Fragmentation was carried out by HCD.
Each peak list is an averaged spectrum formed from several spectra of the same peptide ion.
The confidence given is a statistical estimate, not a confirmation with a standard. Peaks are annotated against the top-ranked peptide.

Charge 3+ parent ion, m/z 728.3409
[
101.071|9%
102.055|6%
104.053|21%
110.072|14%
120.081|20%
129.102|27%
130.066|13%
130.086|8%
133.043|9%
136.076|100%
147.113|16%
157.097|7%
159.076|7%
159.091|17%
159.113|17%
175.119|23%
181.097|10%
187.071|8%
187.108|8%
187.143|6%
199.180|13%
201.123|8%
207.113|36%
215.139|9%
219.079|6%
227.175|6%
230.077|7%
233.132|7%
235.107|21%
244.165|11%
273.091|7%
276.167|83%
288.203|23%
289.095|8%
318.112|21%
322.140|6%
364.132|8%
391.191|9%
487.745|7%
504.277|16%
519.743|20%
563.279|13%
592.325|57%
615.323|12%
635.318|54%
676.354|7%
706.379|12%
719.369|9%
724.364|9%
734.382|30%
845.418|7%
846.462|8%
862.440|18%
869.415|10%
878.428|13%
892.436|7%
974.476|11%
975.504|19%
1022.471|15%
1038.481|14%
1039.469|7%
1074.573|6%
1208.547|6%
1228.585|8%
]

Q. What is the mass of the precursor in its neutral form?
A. It comes to 2182.001 Da, via (m/z − 1.00728) × 3.

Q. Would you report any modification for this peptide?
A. Yes, modified as follows: oxidation on M6, trimethylation on A7 and carbamidomethylation on C11.

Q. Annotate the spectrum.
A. Q immonium (101.07) | M immonium (104.05) | C(cam) immonium (133.04) | Y immonium (136.08) | internal-AS (159.08) | W immonium (159.09) | y1 (175.12) | a2 (207.11) | b2 (235.11) | y2 (276.17) | internal-C(cam)Q (289.10) | b3 (322.14) | y3 (391.19) | y4 (504.28) | y5 (635.32) | y6 (734.38) | y7-NH3 (845.42) | y7 (862.44) | y8 (1022.47) | y9 (1208.55)

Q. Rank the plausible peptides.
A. YASPPM(ox)A(me3)QAWC(cam)QVMLDTR (prob. 95%)

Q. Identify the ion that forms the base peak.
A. Peak at m/z 136.076, assigned Y immonium: the immonium ion of tyrosine.